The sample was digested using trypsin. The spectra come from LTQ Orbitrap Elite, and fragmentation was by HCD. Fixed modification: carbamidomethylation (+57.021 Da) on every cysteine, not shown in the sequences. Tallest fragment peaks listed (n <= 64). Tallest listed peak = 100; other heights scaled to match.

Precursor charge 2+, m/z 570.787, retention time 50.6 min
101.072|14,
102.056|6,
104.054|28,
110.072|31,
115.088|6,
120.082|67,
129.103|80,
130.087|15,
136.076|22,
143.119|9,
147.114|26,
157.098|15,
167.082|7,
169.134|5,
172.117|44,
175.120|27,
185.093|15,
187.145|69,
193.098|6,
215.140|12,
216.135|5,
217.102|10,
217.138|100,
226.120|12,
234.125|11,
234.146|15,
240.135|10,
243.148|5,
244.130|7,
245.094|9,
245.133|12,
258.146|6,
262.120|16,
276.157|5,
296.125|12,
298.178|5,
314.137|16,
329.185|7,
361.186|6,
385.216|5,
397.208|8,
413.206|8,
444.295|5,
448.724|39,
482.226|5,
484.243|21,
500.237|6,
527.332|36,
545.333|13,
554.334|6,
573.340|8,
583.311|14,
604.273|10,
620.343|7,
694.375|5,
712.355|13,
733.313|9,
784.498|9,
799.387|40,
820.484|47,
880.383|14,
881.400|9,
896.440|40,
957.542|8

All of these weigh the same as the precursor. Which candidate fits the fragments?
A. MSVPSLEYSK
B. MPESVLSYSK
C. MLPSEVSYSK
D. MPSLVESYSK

The peptide is MLPSEVSYSK (C).

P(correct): 0.99
Peak identities: imm E (102.056), imm M (104.054), y1-H2O (129.103), y1-NH3 (130.087), imm Y (136.076), y1 (147.114), y2-H2O (216.135), a2 (217.138), y2 (234.146), b2 (245.133), internal-PSE-H2O (296.125), internal-LPS (298.178), internal-PSE (314.137), y3 (397.208), internal-PSEV (413.206), y8++ (448.724), y4 (484.243), internal-PSEVS (500.237), y5 (583.311), y6 (712.355), y7 (799.387), y8 (896.440)
Likely also present: FNFENEGER, 2+, precursor 571.25. Ions: y1 (175.120), b2 (262.120), y3 (361.186), y5 (604.273), y6 (733.313), y7 (880.383)